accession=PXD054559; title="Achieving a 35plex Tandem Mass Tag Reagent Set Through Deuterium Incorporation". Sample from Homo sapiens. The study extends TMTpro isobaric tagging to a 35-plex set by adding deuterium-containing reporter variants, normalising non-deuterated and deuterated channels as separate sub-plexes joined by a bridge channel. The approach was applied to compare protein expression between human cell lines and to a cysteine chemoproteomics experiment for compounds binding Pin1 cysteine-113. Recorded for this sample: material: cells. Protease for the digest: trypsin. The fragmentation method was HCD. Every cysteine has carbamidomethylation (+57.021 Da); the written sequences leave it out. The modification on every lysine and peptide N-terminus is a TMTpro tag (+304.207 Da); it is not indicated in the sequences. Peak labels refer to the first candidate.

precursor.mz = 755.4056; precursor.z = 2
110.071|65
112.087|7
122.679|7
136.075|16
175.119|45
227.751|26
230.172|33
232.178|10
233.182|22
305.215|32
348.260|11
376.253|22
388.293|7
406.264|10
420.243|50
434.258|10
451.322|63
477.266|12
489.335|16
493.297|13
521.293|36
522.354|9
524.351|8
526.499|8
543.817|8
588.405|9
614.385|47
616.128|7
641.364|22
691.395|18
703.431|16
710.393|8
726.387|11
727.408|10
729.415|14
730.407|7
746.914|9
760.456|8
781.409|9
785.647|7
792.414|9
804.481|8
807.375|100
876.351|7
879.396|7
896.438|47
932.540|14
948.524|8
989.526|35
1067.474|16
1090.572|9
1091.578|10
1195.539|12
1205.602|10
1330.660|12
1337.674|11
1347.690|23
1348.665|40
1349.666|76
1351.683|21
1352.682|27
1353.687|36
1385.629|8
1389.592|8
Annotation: 451.322 y1+, 614.385 y2+, 729.415 y3+, 989.526 y5+, 1090.572 y6+, 420.243 b1+, 521.293 b2+, 781.409 b4+, 896.438 b5+, 493.297 a2+, 136.075 imm. Y, 305.215 whole tag, 1091.578 y6+ 13C
Ranked matches: {"DTPYDYK": 0.95}
PTMs: only the fixed ones; Elemental formula: C57[13C]14H106N10[15N]4O21; Calculated monoisotopic mass: 1508.8008 Da; Precursor mass error: -2.8 ppm; Share of listed intensity explained: 29%; Backbone bonds with an ion: 5 of 6; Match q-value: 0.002; Protein's organism: Homo sapiens; Observed mass: 1508.797 Da; Residues whose order the peaks leave open: P3-Y4